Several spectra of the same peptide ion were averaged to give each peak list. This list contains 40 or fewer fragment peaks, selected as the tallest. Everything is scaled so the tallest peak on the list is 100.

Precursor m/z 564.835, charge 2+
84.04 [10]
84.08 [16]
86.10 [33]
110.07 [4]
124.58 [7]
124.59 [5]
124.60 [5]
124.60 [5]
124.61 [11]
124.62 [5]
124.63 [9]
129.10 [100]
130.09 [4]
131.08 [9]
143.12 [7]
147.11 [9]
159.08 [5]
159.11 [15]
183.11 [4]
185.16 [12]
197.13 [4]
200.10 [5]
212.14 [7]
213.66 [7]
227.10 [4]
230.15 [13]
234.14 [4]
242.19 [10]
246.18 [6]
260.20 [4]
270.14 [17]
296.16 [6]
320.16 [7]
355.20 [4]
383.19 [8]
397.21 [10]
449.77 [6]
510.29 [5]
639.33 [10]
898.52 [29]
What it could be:
1) TKPEK[Carbamyl]LELK, 0.90
Modified residues: carbamylation on K5 | Molecular formula: C50H89N13O16 | Intensity explained: 47% | Bond coverage: 3 of 8 | Source protein: Large ribosomal subunit protein bL33 (rpmG, P0A7N9) | Position in protein: 29-37 | Order not fixed by the main ion series: T1-K2, P3-E7
Identified fragments:
147.11: y1
260.20: y2
230.15: b2
129.10: y1-H2O
130.09: y1-NH3
242.19: y2-H2O
212.14: b2-H2O
84.04: Imm-E-H2O
84.08: Imm-K-NH3
86.10: Imm-L/I

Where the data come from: organism=Escherichia coli. Which fragmentation method? HCD.